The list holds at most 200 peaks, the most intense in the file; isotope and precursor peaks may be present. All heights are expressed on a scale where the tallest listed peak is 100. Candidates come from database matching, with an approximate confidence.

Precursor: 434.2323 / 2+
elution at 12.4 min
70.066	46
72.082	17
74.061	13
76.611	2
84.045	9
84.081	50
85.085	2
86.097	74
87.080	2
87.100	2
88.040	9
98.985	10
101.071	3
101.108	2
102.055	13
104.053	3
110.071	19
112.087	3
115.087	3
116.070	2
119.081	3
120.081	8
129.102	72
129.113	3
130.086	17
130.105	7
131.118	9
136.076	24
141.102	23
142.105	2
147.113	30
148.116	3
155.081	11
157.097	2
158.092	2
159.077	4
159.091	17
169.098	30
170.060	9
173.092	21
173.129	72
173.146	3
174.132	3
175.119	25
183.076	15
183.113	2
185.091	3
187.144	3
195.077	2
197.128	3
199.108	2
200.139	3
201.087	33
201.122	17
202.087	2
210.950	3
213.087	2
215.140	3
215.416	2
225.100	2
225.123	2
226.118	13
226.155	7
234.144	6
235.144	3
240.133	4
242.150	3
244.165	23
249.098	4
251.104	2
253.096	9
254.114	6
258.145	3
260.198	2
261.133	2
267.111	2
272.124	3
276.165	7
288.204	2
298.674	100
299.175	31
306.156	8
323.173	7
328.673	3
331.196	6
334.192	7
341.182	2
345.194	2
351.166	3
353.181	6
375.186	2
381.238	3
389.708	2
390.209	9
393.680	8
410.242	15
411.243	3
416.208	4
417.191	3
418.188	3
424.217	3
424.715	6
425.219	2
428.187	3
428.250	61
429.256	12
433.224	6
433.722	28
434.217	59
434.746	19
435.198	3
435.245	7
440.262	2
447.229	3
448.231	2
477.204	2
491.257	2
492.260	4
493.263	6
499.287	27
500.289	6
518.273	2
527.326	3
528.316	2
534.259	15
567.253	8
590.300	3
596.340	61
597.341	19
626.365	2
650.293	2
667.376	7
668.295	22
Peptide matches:
1. EAAPAPSPK, probability 0.99
PTMs: none | Molecular formula: C38H62N10O13 | Precursor error: +0.3 ppm | Matched intensity: 48% | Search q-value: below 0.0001 | Protein's organism: Nasonia vitripennis
Explained peaks: {"70.066": "immonium P", "84.045": "immonium E-H2O", "84.081": "immonium K-NH3", "85.085": "immonium K-NH3 isotope", "101.108": "immonium K", "102.055": "a(1)", "129.102": "y(1)-H2O", "130.086": "y(1)-NH3", "130.105": "y(1)-H2O isotope", "147.113": "y(1)", "148.116": "y(1) isotope", "173.092": "a(2)", "183.076": "b(2)-H2O", "201.087": "b(2)", "226.155": "y(2)-H2O", "240.133": "internal AAP", "244.165": "y(2)", "254.114": "b(3)-H2O", "272.124": "b(3)", "298.674": "y(6)²⁺", "299.175": "y(6)²⁺ isotope", "331.196": "y(3)", "334.192": "y(7)²⁺", "351.166": "b(4)-H2O", "353.181": "internal PAPS", "410.242": "y(4)-H2O", "411.243": "y(4)-H2O isotope", "428.250": "y(4)", "429.256": "y(4) isotope", "499.287": "y(5)", "500.289": "y(5) isotope", "596.340": "y(6)", "597.341": "y(6) isotope", "667.376": "y(7)"}

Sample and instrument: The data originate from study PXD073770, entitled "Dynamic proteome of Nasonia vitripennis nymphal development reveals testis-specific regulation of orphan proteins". This sample is of Nasonia vitripennis origin. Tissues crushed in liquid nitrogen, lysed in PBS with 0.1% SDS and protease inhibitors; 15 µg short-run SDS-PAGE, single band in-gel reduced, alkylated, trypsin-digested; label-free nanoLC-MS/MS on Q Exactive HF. Enzymatic digestion was performed using trypsin. Acquired on Q Exactive HF.